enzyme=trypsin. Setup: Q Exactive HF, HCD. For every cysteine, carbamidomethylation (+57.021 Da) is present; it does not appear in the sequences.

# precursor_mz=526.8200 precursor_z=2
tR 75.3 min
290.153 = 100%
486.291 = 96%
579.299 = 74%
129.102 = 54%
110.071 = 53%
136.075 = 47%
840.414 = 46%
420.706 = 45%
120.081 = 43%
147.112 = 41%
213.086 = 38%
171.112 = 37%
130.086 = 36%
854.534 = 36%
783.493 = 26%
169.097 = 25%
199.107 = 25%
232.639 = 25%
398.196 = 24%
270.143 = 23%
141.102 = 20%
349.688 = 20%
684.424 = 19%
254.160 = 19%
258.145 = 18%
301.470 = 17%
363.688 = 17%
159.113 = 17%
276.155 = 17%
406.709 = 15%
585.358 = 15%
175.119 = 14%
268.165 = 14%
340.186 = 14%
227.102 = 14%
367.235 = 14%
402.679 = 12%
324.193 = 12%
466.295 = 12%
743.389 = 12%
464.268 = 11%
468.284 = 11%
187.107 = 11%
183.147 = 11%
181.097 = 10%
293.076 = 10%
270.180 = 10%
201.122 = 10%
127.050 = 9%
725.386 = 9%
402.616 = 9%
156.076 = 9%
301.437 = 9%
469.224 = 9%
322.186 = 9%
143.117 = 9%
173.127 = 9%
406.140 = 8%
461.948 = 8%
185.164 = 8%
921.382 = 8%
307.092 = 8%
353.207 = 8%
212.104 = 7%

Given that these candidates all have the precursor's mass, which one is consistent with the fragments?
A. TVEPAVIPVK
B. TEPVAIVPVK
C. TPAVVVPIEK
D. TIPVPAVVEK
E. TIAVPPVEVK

C. Looking at matched b and y ions, we get 2 for A, 1 for B, 10 for C, 2 for D and 1 for E.

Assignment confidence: 99%
Peak assignments:
* 129.102 = y1-H2O
* 130.086 = y1-NH3
* 147.112 = y1
* 171.112 = a2
* 181.097 = b2-H2O
* 199.107 = b2
* 258.145 = y2-H2O
* 268.165 = internal PAV
* 270.143 = b3
* 270.180 = internal AVV
* 276.155 = y2
* 340.186 = internal PIE
* 367.235 = internal PAVV
* 468.284 = b5
* 486.291 = y4
* 585.358 = y5
* 684.424 = y6
* 783.493 = y7
* 854.534 = y8